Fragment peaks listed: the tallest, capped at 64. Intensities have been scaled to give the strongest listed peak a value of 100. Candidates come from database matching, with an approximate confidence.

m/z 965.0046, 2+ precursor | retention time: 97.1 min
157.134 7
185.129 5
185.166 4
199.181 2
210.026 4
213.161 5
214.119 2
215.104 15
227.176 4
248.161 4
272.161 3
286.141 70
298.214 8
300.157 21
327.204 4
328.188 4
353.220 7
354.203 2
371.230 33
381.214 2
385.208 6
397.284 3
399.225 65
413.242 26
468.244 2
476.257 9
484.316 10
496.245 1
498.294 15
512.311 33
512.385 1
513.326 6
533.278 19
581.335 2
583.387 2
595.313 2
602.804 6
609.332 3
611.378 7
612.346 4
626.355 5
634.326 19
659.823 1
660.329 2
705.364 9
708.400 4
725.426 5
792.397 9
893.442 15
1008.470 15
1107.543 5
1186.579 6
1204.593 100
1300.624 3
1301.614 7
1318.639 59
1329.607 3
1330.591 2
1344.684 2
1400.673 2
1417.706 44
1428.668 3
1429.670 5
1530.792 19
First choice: VDAIIVNPVDTSATGPMTK (near certain, 99%)
Modified residues: none | Calculated monoisotopic mass: 1927.9925 Da | Precursor mass error: +1.1 ppm | Matched intensity: 89% | Bond coverage: 15 of 18 | Neutral mass: 1927.995 Da | Order not fixed by the main ion series: V1-D2, P16-M17, T18-K19
Peak assignments:
- y12, 1204.593
- b3, 286.141
- b4, 399.225
- y13, 1318.639
- y14, 1417.706
- b5, 512.311
- a4, 371.230
- int DAII, 413.242
- int DAI, 300.157
- y6, 634.326
- y5, 533.278
- y15, 1530.792
- y10, 1008.470
- b2, 215.104
- y9, 893.442
- a5, 484.316
- y7, 705.364
- y4, 476.257
- y8, 792.397
- int AII, 298.214
- y13-NH3, 1301.614
- int AI-CO, 157.134
- b6, 611.378
- y12-H2O, 1186.579
- y12^2, 602.804
- int IV, 213.161
- b7, 725.426
- y11, 1107.543
- int AI, 185.129
- int II, 227.176
- int IVN, 327.204
- y2, 248.161
- int IV-CO, 185.166
- b7-NH3, 708.400
- y13-H2O, 1300.624
- int AIIV, 397.284
- y13^2+i, 660.329
- int VN, 214.119
- b4-H2O, 381.214
- a6, 583.387
- y14-NH3, 1400.673
- int II-CO, 199.181
- y13^2, 659.823

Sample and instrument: The peptides come from proteins digested with trypsin. Spectra from Q Exactive.